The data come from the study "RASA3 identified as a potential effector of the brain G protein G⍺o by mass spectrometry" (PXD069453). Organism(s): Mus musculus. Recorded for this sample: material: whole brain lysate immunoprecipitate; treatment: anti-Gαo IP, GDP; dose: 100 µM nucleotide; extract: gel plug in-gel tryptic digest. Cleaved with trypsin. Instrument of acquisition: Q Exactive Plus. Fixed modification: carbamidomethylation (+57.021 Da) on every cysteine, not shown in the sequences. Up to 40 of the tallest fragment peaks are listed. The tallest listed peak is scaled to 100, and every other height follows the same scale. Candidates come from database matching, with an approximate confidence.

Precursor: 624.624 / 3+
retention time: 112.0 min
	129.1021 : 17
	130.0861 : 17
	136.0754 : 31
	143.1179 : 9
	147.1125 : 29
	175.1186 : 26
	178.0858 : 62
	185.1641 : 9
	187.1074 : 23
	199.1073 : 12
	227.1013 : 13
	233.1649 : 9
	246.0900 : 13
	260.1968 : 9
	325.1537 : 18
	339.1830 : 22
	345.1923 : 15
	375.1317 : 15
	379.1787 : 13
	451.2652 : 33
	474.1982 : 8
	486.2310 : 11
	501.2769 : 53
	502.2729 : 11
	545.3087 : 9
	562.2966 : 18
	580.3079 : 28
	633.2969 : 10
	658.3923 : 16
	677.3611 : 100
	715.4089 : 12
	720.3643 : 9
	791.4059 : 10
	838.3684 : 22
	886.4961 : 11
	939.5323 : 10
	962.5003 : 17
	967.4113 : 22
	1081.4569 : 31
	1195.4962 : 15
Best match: [+42.0106]-YFDRVDENNPEYLR, 75%
Identified fragments:
175.12 y1 +R
451.27 y3 +YL
580.31 y4 +E
677.36 y5 +P
339.18 y5++
791.41 y6 +N
838.37 b6
967.41 b7 +E
1081.46 b8 +N
1195.50 b9 +N
562.30 y4-H2O
178.09 a1
325.15 a2
199.11 internal-PE-CO
227.10 internal-PE
486.23 internal-DRVD
136.08 immonium Y